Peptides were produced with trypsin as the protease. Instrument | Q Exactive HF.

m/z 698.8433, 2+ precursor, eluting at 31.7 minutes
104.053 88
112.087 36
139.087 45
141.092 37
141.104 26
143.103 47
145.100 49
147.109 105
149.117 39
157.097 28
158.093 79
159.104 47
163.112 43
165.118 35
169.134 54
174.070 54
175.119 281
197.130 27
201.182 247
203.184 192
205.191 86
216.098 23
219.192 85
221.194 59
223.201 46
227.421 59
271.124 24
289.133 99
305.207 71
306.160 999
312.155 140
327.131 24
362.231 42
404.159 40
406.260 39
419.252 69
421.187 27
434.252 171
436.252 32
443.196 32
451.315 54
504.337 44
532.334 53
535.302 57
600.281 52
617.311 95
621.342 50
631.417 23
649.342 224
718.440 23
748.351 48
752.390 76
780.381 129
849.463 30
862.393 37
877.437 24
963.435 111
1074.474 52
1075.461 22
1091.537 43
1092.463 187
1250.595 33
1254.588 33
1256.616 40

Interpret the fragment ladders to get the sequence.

The precursor's neutral mass is 1395.672 Da, given m/z 698.8433 and charge 2+.

Start at 19.018 (water plus a proton) and follow the y series from the C-terminus:
y1 175.119: +156.101 = R
y2 306.160: +131.041 = M
y3 421.187: +115.027 = D
y5 617.311: +196.124 = a gap, perhaps P + V
y6 748.351: +131.040 = M
y7 862.393: +114.042 = N
y8 963.435: +101.042 = T
Spacing between the final y ion and MH+: 433.24 = E with the terminal +304.21

b ions, from the N-terminus, starting at a proton (1.007):
b1 434.252: +433.245 = E with the terminal +304.21
b2 535.302: +101.050 = T
b3 649.342: +114.040 = N
b4 780.381: +131.039 = M
b5 877.437: +97.056 = P
b7 1091.537: +214.100 = a gap, perhaps D + V
Remainder from the last b ion to MH+ minus water: 287.13 = a gap, perhaps M + R, or T + W

From b 877.437, y 421.187 and the neutral mass: 99.06 = V

The matched peptide reads [+304.2054]-ETNMPVDMR and has a calculated mass of 1395.679 Da.

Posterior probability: 0.99
Peak annotations: {"imm M": 104.053, "imm R-NH3": 112.087, "y(1)-NH3+": 158.093, "internal PV-CO": 169.134, "y(1)+": 175.119, "internal PV": 197.130, "internal TN": 216.098, "y(2)-NH3+": 289.133, "y(2)+": 306.160, "internal PVD": 312.155, "y(3)-NH3+": 404.159, "a(1)+": 406.260, "y(3)+": 421.187, "b(1)+": 434.252, "internal MPVD": 443.196, "b(2)+": 535.302, "y(5)-NH3+": 600.281, "y(5)+": 617.311, "a(3)+": 621.342, "b(3)+": 649.342, "y(6)+": 748.351, "a(4)+": 752.390, "b(4)+": 780.381, "y(7)+": 862.393, "b(5)+": 877.437, "y(8)+": 963.435, "b(7)+": 1091.537}